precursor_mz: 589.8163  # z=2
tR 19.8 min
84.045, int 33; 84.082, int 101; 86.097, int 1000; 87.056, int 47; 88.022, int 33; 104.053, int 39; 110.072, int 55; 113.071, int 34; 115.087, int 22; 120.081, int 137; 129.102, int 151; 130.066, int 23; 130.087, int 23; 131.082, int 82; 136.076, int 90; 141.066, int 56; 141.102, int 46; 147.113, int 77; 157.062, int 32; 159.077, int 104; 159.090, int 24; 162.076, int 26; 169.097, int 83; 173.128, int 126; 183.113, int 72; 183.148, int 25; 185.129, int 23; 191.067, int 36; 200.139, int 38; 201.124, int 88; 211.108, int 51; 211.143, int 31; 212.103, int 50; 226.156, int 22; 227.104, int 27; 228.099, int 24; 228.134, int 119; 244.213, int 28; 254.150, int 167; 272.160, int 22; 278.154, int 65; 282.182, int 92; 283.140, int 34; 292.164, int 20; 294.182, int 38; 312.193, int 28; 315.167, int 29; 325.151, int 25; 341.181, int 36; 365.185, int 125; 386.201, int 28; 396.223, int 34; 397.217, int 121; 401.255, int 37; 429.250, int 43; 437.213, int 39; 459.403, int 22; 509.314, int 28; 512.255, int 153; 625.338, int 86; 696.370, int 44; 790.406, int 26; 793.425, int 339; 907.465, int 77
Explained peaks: y1 147.113 | y2 278.154 | y3 365.185 | y4 512.255 | y5 625.338 | y6 696.370 | y7 793.425 | y7(2+) 397.217 | y8 907.465 | b2 159.077 | b3 272.160 | b4 386.201 | y1-H2O 129.102 | y1-NH3 130.087 | b2-H2O 141.066 | b3-H2O 254.150 | a2 131.082 | internal-PA-CO 141.102 | internal-PA 169.097 | internal-SL-CO 173.128 | internal-SL-H2O 183.113 | internal-AL 185.129 | internal-LN-CO 200.139 | internal-SL 201.124 | internal-NP 212.103 | internal-LN 228.134 | internal-PAL 282.182 | internal-NPA 283.140 | internal-SLN 315.167 | internal-LNPA 396.223 | internal-PALF 429.250 | imm K-NH3 84.082 | imm L/I 86.097 | imm N 87.056 | imm M 104.053 | imm F 120.081
Match: ASLNPALFSMK, very high, 99%
Precursor error: +1.3 ppm | Share of listed intensity explained: 81% | Cleavages seen: 9 of 10 | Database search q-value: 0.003 | From protein: Bromodomain adjacent to zinc finger domain protein 2A (BAZ2A, Q9UIF9) | Position in protein: 1162-1172 | Observed mass: 1177.618 Da | Order not shown by the fragments: A1-S2

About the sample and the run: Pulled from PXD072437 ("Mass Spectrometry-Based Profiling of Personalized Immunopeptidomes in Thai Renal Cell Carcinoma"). The sample was sourced from Homo sapiens. The sample: material: kidney tumour tissue; clinical group: renal cell carcinoma; extract: HLA class I immunopeptides (W6/32 immunoprecipitation); fraction: 6. No protease step here; the peptides were measured undigested. The mass spectrometer used for acquisition was Q Exactive HF.